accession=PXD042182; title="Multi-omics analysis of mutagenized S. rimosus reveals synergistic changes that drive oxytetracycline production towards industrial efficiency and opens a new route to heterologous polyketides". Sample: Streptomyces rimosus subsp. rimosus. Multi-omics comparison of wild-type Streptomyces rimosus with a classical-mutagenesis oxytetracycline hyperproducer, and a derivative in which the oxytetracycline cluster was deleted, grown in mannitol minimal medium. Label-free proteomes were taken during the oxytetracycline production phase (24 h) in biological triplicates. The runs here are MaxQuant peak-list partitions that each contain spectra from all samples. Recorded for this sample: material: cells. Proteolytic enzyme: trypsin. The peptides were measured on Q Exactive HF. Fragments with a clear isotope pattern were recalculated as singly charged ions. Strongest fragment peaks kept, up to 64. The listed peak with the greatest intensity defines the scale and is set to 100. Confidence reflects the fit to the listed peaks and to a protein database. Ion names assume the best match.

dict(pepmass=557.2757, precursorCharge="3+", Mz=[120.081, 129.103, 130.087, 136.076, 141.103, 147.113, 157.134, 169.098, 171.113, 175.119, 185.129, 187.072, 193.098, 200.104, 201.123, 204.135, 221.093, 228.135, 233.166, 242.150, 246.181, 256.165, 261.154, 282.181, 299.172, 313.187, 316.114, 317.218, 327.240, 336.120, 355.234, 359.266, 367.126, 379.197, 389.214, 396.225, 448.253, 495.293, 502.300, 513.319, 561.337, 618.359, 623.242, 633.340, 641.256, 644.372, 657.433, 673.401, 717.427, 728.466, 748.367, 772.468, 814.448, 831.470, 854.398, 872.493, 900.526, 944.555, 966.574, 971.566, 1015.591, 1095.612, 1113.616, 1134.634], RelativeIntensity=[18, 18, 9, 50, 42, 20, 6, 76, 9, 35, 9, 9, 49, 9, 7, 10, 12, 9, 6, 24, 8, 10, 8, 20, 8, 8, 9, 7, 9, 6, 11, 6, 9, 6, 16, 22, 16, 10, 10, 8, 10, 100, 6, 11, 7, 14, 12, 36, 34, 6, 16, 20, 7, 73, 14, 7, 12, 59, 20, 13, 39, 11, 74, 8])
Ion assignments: [(136.076, "Imm-Y"), (175.119, "y1"), (193.098, "a2"), (221.093, "b2"), (228.135, "int(VGA)"), (299.172, "int(AQV)"), (316.114, "int(DAE)"), (336.120, "b3"), (673.401, "y6"), (772.468, "y7"), (900.526, "y8"), (971.566, "y9"), (1134.634, "y10")]
Sequence: GYDAEYAQVGAELKR, probability 0.99
PTMs: none; Elemental formula: C73H112N20O25; Precursor mass error: -3.3 ppm; Bonds covered: 8 of 14; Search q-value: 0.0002; Taxon: Streptomyces rimosus; Stretches of unproven order: G1-Y2, A4-E5, G10-K14